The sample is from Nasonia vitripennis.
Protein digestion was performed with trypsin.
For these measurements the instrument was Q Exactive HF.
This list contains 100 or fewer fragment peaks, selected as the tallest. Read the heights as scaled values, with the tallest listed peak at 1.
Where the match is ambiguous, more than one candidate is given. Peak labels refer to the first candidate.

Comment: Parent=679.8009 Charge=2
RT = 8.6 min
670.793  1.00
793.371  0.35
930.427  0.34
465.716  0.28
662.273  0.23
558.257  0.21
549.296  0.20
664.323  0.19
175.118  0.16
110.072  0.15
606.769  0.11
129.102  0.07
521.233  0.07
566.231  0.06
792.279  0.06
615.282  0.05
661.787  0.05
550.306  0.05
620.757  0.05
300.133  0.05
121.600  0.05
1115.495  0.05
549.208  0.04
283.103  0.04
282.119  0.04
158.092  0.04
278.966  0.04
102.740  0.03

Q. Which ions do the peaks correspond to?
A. 670.793 [parent-H2O++], 793.371 [y(7)], 930.427 [y(8)], 465.716 [y(8)++], 558.257 [y(10)++], 549.296 [y(5)], 664.323 [y(6)], 175.118 [y(1)], 110.072 [Imm-H], 606.769 [y(11)-NH3++], 521.233 [y(9)-NH3++], 566.231 [b(5)], 792.279 [b(7)-H2O], 615.282 [y(11)++], 1115.495 [y(10)], 549.208 [b(5)-NH3], 283.103 [b(3)-H2O], 158.092 [y(1)-NH3]

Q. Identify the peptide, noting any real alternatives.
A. ENGQHEDSSSIR 0.99

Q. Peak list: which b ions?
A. b5.

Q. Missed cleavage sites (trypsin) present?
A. The peptide contains none.

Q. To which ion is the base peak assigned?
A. For m/z 670.793, the assignment is parent-H2O++: the whole peptide after loss of water.

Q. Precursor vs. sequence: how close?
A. The mass error is +1.0 ppm, as the calculated m/z is 679.8002.